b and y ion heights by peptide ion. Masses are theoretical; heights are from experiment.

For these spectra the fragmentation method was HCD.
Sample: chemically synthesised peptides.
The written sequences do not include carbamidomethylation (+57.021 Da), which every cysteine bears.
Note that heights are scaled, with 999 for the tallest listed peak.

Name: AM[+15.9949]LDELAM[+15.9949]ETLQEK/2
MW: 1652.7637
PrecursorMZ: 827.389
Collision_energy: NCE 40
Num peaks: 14
147.113 140 y1
219.080 999 b2
276.155 160 y2
332.164 110 b3
404.214 170 y3
447.191 90 b4
517.298 220 y4
576.233 50 b5
618.346 200 y5
689.317 20 b6
747.388 100 y6
894.424 40 y7
965.461 70 y8
1078.545 20 y9

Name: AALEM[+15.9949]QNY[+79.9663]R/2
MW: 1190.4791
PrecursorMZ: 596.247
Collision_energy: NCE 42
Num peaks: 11
143.081 789 b2
175.119 789 y1
256.166 360 b3
385.208 70 b4
404.146 70 y5++
418.149 539 y2
532.192 999 y3
660.250 210 y4
774.345 240 b7
807.286 350 y5
936.328 150 y6

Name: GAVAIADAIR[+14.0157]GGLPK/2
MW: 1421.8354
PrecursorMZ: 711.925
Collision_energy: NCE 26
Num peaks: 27
147.113 20 y1
228.134 200 b3
244.166 899 y2
299.171 440 b4
357.250 20 y3
412.255 180 b5
471.293 100 y5
483.293 70 b6
506.301 60 y10++
533.804 70 b12++
562.843 160 y11++
598.362 310 y12++
638.872 20 b14++
641.409 80 y6
647.896 160 y13++
669.357 70 b8
683.414 30 y14++
754.493 90 y7
782.441 30 b9
825.531 270 y8
940.557 250 y9
952.557 100 b10
1011.595 639 y10
1066.600 100 b12
1124.679 230 y11
1179.684 999 b13
1195.716 150 y12

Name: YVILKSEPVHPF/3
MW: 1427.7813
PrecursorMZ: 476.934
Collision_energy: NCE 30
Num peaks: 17
166.086 280 y1
263.139 999 y2
298.663 50 y5++
376.223 50 b3
400.198 90 y3
470.748 350 y8++
499.266 10 y4
527.290 170 y9++
583.832 310 y10++
596.319 180 y5
632.358 20 b11++
633.366 100 y11++
725.362 40 y6
812.394 260 y7
940.489 160 y8
1029.598 10 b9
1053.573 30 y9

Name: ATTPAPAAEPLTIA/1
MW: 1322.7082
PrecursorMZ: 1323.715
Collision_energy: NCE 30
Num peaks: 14
304.187 110 y3
371.193 60 b4
442.230 170 b5
514.324 999 y5
610.320 80 b7
643.366 100 y6
681.357 130 b8
810.399 450 b9
882.493 539 y9
1020.536 80 b11
1050.583 250 y11
1121.584 80 b12
1151.631 50 y12
1234.668 40 b13